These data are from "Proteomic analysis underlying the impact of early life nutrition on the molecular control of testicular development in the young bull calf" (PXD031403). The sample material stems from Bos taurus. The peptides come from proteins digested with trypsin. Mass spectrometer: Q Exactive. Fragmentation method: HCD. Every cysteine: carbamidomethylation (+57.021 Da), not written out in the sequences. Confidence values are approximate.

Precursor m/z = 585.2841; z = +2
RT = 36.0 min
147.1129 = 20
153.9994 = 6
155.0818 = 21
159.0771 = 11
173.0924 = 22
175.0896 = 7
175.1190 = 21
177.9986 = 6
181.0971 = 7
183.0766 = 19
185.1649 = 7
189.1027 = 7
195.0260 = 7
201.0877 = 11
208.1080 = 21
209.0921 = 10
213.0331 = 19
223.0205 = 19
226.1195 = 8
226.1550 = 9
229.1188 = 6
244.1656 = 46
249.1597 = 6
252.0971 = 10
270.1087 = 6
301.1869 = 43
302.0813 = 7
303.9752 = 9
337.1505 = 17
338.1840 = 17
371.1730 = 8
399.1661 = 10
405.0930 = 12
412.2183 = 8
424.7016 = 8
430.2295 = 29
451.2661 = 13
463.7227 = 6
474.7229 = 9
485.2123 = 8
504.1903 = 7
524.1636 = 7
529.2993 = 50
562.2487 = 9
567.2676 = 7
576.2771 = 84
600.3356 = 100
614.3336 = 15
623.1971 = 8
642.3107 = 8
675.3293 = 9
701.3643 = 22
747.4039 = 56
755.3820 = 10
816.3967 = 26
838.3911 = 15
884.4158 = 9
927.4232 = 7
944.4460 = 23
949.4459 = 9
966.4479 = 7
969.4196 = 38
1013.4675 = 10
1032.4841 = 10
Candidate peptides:
#1 QPQDSYLYR (prob. 99%)
Mods: none
Molecular formula: C52H76N14O17
Monoisotopic mass: 1168.5513 Da
Mass error: +2.0 ppm
Share of listed intensity explained: 27%
Measured neutral mass: 1168.554 Da
Residues whose order the peaks leave open: Q1-P2
Fragment matches:
y1	175.1190
y2	338.1840
y3	451.2661
y4	614.3336
y5	701.3643
y6	816.3967
y7	944.4460
b2	226.1195
y7-17	927.4232
y7-18^2	463.7227
b2-18	208.1080
b2-17	209.0921
b3-17	337.1505
prec-18^2	576.2771